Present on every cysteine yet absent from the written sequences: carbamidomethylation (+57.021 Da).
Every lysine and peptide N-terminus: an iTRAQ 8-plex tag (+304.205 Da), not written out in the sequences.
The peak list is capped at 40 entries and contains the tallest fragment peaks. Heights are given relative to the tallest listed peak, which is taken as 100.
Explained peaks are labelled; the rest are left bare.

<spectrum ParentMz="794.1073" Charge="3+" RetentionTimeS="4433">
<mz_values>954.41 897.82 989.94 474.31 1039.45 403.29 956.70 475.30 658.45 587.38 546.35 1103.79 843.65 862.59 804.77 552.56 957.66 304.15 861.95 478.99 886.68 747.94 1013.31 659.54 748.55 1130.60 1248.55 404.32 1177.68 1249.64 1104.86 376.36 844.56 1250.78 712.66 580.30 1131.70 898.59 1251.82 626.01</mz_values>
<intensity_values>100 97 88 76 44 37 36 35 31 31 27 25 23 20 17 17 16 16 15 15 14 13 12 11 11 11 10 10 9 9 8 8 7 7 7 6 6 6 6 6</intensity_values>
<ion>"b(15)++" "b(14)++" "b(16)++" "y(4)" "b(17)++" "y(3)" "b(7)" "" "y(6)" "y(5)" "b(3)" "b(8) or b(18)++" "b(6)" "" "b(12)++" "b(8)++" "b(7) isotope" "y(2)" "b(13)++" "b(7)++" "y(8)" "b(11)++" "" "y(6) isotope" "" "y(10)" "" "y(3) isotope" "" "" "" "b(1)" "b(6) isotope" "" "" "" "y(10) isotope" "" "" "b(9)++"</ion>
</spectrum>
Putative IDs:
#1 AVAPSIIFFDELDALAVER (99%)
Elemental formula: C103[13C]7H174N25[15N]O32
Intensity explained: 84%
Backbone bonds with an ion: 13 of 18
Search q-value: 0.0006
Neutral mass: 2379.300 Da

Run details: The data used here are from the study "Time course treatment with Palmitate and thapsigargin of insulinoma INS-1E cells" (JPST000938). This sample is of Rattus rattus origin. Conditions of this sample: material: INS-1E insulinoma cells; strain: INS-1E. Digestion: trypsin. Mass spectrometer: LTQ Orbitrap Velos. Fragmentation method: CID. MS2 resolution: low (0.5 m/z tolerance).